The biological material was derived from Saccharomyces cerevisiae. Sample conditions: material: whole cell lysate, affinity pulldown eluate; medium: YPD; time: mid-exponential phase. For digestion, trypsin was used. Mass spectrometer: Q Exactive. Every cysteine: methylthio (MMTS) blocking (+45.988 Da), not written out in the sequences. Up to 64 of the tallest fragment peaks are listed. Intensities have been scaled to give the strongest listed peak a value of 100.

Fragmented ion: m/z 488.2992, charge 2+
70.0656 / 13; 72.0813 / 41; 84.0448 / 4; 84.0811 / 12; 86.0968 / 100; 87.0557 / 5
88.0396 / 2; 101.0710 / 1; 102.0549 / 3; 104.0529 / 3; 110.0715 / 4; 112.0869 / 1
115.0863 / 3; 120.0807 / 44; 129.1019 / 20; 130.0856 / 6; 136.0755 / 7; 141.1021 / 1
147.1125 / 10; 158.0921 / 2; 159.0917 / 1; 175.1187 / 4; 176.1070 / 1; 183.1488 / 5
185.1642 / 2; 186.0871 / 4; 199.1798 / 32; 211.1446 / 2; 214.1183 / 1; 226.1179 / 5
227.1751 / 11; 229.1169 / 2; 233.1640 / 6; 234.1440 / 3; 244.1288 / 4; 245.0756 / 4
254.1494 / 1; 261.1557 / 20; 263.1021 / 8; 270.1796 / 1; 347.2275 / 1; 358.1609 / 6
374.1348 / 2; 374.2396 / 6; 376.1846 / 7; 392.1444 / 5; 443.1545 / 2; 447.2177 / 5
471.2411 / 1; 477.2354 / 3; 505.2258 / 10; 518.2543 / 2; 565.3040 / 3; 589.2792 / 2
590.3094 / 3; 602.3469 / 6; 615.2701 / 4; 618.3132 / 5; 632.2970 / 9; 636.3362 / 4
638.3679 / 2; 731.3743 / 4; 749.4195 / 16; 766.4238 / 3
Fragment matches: 147.11 [y1 +K], 234.14 [y2 +S], 347.23 [y3 +L], 565.30 [y5 +SM], 636.34 [y6 +A], 749.42 [y7 +L], 227.18 [b2 +LI], 129.10 [y1-H2O], 130.09 [y1-NH3], 199.18 [a2], 84.08 [imm. K-NH3], 86.10 [imm. L/I], 104.05 [imm. M]
Putative IDs: {"LILASMLSK": "99%"}
Elemental formula: C44H82N10O12S
Share of listed intensity explained: 44%
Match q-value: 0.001
Source protein: Mitochondrial nicotinamide adenine dinucleotide transporter 2 (YEA6, P39953)
Taxon: Saccharomyces cerevisiae